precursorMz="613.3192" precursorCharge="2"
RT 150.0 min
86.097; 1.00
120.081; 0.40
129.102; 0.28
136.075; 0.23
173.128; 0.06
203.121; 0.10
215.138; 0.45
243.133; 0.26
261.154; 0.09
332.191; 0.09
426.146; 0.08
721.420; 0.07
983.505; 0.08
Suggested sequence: LEC(mmts)LYLLANK [probable, 90%]
Theoretical neutral mass: 1224.6247 Da
Mass error: -0.7 ppm
Bond coverage: 4 of 9
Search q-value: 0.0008
From protein: AP-2 complex subunit beta (APL1, P27351)
Protein positions: 347-356
Observed mass: 1224.624 Da
Residues the ladder does not order: L1-E2, C3-L4, Y5-L7, N9-K10
Fragment assignments:
y2 261.154
y3 332.191
y6 721.420
y8 983.505
b2 243.133
y1-H2O 129.102
a2 215.138
C(mmts)LY internal 426.146
Imm-L/I 86.097
Imm-Y 136.075

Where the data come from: Sample from Saccharomyces cerevisiae. Recorded for this sample: material: whole cell lysate, affinity pulldown eluate; medium: YPD; time: mid-exponential phase. Proteolytic enzyme: trypsin. The instrument was Q Exactive.